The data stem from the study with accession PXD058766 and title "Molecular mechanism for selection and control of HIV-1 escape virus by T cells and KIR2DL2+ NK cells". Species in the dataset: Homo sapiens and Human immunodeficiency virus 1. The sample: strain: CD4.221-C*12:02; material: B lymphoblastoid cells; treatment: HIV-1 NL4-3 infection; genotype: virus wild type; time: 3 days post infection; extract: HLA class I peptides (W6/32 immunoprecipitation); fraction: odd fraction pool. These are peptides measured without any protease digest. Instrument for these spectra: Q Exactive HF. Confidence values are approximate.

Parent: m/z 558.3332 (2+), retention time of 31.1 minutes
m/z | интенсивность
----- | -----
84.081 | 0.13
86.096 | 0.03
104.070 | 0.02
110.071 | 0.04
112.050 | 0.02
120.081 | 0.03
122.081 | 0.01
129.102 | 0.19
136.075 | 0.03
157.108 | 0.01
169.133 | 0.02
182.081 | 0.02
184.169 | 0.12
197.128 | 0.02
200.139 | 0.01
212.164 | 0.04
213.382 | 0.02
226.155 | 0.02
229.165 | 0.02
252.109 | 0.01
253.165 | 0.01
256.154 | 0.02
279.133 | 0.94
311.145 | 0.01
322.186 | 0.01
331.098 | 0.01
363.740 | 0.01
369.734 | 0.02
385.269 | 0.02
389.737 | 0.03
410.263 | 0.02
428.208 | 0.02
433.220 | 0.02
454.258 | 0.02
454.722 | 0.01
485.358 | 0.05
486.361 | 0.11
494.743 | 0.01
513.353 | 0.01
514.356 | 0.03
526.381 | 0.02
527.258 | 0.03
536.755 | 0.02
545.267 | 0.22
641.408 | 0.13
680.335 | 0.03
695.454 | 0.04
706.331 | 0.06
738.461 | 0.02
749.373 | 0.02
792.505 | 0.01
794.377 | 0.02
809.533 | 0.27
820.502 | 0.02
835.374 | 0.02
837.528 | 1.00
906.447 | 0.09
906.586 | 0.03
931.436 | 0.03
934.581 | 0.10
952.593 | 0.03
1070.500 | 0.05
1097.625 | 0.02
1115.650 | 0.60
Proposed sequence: RIKKDPVPY
Reliability: 0.99
Mods: none; Precursor mass error: +1.8 ppm; Share of listed intensity explained: 68%; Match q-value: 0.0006; From protein: Ubiquitin-conjugating enzyme E2 J2 (UBE2J2, Q8N2K1); Organism: Homo sapiens; Observed mass: 1114.652 Da
Fragment matches: 84.081 imm. K-NH3 | 86.096 imm. L/I | 136.075 imm. Y | 169.133 int. PV-CO | 182.081 y1 | 197.128 int. PV | 253.165 b2-NH3 | 279.133 y2 | 369.734 b6++ | 410.263 b7-H2O++ | 526.381 b4 | 641.408 b5 | 738.461 b6 | 809.533 a7 | 820.502 b7-NH3 | 837.528 b7 | 906.586 a8 | 934.581 b8 | 1115.650 precursor